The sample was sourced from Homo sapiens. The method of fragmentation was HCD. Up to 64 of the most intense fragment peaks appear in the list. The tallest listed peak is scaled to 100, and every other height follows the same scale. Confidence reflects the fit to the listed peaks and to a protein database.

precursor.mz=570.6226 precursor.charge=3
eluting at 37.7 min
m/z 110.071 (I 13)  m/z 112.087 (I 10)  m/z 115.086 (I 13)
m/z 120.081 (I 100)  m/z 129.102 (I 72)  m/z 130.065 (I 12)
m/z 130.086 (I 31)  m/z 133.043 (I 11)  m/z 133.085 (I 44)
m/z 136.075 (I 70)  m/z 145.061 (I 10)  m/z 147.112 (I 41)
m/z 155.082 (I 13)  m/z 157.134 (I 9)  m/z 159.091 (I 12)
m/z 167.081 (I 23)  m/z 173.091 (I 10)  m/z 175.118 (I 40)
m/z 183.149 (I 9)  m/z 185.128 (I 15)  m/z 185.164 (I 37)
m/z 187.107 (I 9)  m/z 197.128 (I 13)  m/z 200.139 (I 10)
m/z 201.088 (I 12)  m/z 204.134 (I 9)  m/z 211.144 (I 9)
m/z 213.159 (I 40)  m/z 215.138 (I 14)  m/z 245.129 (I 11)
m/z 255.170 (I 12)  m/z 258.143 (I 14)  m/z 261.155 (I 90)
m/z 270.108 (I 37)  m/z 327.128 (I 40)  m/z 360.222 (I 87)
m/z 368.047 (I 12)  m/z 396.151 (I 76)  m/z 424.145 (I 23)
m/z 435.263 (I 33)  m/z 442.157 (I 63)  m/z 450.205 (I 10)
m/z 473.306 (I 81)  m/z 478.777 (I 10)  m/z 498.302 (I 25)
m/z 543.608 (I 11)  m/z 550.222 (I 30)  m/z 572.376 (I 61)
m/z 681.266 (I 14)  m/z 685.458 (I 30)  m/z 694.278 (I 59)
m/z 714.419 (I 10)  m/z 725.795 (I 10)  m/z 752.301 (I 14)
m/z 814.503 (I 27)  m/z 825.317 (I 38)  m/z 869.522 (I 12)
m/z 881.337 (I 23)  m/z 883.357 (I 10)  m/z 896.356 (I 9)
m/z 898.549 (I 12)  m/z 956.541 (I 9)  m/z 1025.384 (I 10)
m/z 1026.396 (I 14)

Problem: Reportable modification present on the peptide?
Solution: Yes. The peptide carries the following: carbamylation on the N-terminus.

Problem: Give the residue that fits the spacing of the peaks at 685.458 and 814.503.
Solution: The gap amounts to 129.045; the matching residue is glutamate (E) at residue mass 129.043.

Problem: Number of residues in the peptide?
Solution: Peptide length = 16 residues.

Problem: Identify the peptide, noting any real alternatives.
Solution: (+43.01)-TPHAEDMAELVIVGGK
Conf.: 0.99

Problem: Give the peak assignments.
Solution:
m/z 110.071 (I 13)[imm H]  m/z 112.087 (I 10)[none]  m/z 115.086 (I 13)[none]
m/z 120.081 (I 100)[none]  m/z 129.102 (I 72)[y1-H2O]  m/z 130.065 (I 12)[none]
m/z 130.086 (I 31)[y1-NH3]  m/z 133.043 (I 11)[none]  m/z 133.085 (I 44)[none]
m/z 136.075 (I 70)[none]  m/z 145.061 (I 10)[b1]  m/z 147.112 (I 41)[y1]
m/z 155.082 (I 13)[none]  m/z 157.134 (I 9)[none]  m/z 159.091 (I 12)[none]
m/z 167.081 (I 23)[none]  m/z 173.091 (I 10)[none]  m/z 175.118 (I 40)[none]
m/z 183.149 (I 9)[none]  m/z 185.128 (I 15)[none]  m/z 185.164 (I 37)[none]
m/z 187.107 (I 9)[y2-NH3]  m/z 197.128 (I 13)[none]  m/z 200.139 (I 10)[none]
m/z 201.088 (I 12)[none]  m/z 204.134 (I 9)[y2]  m/z 211.144 (I 9)[none]
m/z 213.159 (I 40)[none]  m/z 215.138 (I 14)[none]  m/z 245.129 (I 11)[none]
m/z 255.170 (I 12)[none]  m/z 258.143 (I 14)[none]  m/z 261.155 (I 90)[y3]
m/z 270.108 (I 37)[none]  m/z 327.128 (I 40)[none]  m/z 360.222 (I 87)[y4]
m/z 368.047 (I 12)[none]  m/z 396.151 (I 76)[none]  m/z 424.145 (I 23)[none]
m/z 435.263 (I 33)[none]  m/z 442.157 (I 63)[none]  m/z 450.205 (I 10)[b4]
m/z 473.306 (I 81)[y5]  m/z 478.777 (I 10)[none]  m/z 498.302 (I 25)[none]
m/z 543.608 (I 11)[none]  m/z 550.222 (I 30)[internal PHAED]  m/z 572.376 (I 61)[y6]
m/z 681.266 (I 14)[internal PHAEDM]  m/z 685.458 (I 30)[y7]  m/z 694.278 (I 59)[b6]
m/z 714.419 (I 10)[none]  m/z 725.795 (I 10)[none]  m/z 752.301 (I 14)[none]
m/z 814.503 (I 27)[y8]  m/z 825.317 (I 38)[b7]  m/z 869.522 (I 12)[none]
m/z 881.337 (I 23)[none]  m/z 883.357 (I 10)[none]  m/z 896.356 (I 9)[b8]
m/z 898.549 (I 12)[none]  m/z 956.541 (I 9)[none]  m/z 1025.384 (I 10)[none]
m/z 1026.396 (I 14)[none]

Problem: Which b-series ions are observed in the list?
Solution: b1, b4, b6, b7 and b8.

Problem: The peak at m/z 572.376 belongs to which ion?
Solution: What appears at m/z 572.376 is y6, namely the last 6 residues (VIVGGK), charge 1+.